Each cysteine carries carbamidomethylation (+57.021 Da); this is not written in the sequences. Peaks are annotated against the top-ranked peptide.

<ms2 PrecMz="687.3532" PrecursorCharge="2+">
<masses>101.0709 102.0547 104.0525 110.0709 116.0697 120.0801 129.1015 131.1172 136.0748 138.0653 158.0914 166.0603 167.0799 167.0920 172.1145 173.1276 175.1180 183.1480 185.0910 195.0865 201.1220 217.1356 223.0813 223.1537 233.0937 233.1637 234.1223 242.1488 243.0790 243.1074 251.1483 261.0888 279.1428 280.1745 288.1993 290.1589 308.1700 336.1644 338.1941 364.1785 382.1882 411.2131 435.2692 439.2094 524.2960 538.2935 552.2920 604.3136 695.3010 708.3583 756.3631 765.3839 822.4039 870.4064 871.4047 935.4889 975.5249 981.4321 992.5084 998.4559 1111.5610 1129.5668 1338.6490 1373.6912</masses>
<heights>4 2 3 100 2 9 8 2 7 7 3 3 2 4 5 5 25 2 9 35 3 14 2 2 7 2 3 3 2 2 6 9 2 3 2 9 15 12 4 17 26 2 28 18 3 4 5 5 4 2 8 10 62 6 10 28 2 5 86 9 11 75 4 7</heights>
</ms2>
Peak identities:
175.1180  y(1)
288.1993  y(2)
435.2692  y(3)
708.3583  y(6)
765.3839  y(7)
822.4039  y(8)
935.4889  y(9)
992.5084  y(10)
1129.5668  y(11)
382.1882  b(3)
439.2094  b(4)
552.2920  b(5)
158.0914  y(1)-NH3
1111.5610  y(11)-H2O
364.1785  b(3)-H2O
217.1356  a(2)
411.2131  a(4)
524.2960  a(5)
1373.6912  precursor
167.0920  internal HG-CO
195.0865  internal HG
223.1537  internal LH-CO
251.1483  internal LH
308.1700  internal LHG
104.0525  imm M
110.0709  imm H
120.0801  imm F
Match: MLHGIGGSADFLR - confident, 99%
Modifications: none | Elemental formula: C60H96N18O17S | Calculated mass: 1372.6922 Da | Precursor error: -0.2 ppm | Bonds covered: 9 of 12 | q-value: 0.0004 | Source protein: Acetyl-CoA hydrolase (DASC09_051350, A0AAV5QSB4) | Residues whose order the peaks leave open: M1-L2, S8-D10

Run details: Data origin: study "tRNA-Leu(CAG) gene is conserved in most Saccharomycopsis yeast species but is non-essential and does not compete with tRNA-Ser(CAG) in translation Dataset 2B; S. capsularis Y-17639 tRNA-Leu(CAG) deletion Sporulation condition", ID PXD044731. Sample origin: Saccharomycopsis capsularis. Sample conditions: strain: NRRL Y-17639; genotype: tRNA-Leu(CAG) deletion; material: cells; treatment: sporulation condition; medium: YM agar; time: 24 days at 25 °C. The digest was prepared with trypsin. Tandem mass spectra were obtained on Q Exactive. Peaks come from MaxQuant's processed lists, in which most multiply charged fragments are given as 1+.